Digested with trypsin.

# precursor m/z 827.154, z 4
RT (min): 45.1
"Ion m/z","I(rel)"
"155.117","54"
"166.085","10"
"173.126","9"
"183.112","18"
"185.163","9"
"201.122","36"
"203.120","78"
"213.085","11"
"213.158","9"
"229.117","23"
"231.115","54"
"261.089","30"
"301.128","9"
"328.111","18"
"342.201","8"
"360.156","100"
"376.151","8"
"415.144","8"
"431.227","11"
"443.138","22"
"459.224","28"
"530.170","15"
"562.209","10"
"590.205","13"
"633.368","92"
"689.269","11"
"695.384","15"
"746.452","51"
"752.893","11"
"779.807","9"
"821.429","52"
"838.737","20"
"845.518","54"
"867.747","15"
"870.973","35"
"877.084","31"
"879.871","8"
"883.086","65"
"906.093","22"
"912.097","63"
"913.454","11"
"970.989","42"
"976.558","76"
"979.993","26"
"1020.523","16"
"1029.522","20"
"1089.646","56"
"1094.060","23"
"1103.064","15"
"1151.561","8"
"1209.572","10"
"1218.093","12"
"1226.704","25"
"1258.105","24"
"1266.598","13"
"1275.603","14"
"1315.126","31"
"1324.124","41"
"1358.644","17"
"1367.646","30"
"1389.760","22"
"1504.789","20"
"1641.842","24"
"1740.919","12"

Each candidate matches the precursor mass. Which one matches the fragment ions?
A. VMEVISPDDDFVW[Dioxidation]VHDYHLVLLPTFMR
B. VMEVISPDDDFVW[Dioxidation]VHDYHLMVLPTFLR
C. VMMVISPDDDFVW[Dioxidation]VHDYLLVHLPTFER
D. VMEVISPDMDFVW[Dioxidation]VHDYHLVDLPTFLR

Answer: B
b and y ions matched in the spectrum: 23 for A, 25 for B, 1 for C and 11 for D.

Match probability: 0.90
Fragment matches: y5 = 633.368; y6 = 746.452; y7 = 845.518; y8 = 976.558; y9 = 1089.646; y10 = 1226.704; y11 = 1389.760; y11++ = 695.384; y12 = 1504.789; y12++ = 752.893; y13 = 1641.842; y13++ = 821.429; y14 = 1740.919; y15++ = 979.993; y16++ = 1029.522; y17++ = 1103.064; y19++ = 1218.093; y20++ = 1275.603; y21++ = 1324.124; y21+++ = 883.086; y22++ = 1367.646; y22+++ = 912.097; b2 = 231.115; b3 = 360.156; b4 = 459.224; y15-H2O++ = 970.989; y16-H2O++ = 1020.523; y17-H2O++ = 1094.060; y18-H2O++ = 1151.561; y19-NH3++ = 1209.572; y20-H2O++ = 1266.598; y21-H2O++ = 1315.126; y22-H2O++ = 1358.644; a2 = 203.120; a4 = 431.227; int IS-CO = 173.126; int IS-H2O = 183.112; int VI-CO = 185.163; int IS = 201.122; int PD = 213.085; int VI = 213.158; int EV = 229.117; int ME = 261.089; int YH = 301.128; int PDD = 328.111; int EVI = 342.201; int SPDD = 415.144; int PDDD = 443.138; int PDDDF = 590.205; int PDDDFV = 689.269